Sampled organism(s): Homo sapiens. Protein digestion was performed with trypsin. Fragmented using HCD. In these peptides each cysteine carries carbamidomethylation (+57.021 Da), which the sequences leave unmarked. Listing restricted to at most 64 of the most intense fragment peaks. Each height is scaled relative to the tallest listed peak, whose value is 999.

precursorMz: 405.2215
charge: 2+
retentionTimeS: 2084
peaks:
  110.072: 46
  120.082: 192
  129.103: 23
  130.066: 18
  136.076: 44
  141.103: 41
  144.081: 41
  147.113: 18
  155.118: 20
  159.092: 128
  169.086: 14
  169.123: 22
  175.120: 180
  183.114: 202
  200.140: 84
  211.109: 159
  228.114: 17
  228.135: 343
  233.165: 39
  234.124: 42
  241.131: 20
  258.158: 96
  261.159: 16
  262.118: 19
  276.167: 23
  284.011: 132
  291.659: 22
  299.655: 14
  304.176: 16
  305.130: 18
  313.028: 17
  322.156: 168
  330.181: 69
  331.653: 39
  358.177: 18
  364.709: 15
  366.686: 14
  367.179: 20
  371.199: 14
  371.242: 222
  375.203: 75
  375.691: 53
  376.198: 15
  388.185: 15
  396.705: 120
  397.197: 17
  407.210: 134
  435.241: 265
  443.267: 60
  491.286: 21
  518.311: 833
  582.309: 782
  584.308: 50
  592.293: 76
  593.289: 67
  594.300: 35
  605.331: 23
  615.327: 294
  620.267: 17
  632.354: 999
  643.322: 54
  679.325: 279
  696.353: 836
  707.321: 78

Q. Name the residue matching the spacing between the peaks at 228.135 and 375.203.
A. A difference of 147.068 is observed; it matches phenylalanine (F), residue mass 147.068.

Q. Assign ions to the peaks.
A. y1+ at 175.120 | y2+ at 322.156 | y3+ at 435.241 | y4+ at 582.309 | y4++ at 291.659 | y5+ at 696.353 | b2+ at 228.135 | b3+ at 375.203 | y2-CH4SO+ at 258.158 | y2-NH3+ at 305.130 | y3-CH4SO+ at 371.242 | y4-CH4SO+ at 518.311 | y5-CH4SO+ at 632.354 | y5-NH3+ at 679.325 | b2-NH3+ at 211.109 | b3-NH3+ at 358.177 | a2+ at 200.140 | parent-NH3++ at 396.705 | internal-FL-CO at 233.165 | internal-NF-CO at 234.124 | internal-FL at 261.159 | internal-NF at 262.118 | immonium F at 120.082

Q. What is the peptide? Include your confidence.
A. INFLM(+15.99)R
Certainty: very high, 99%

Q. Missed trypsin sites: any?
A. It has none.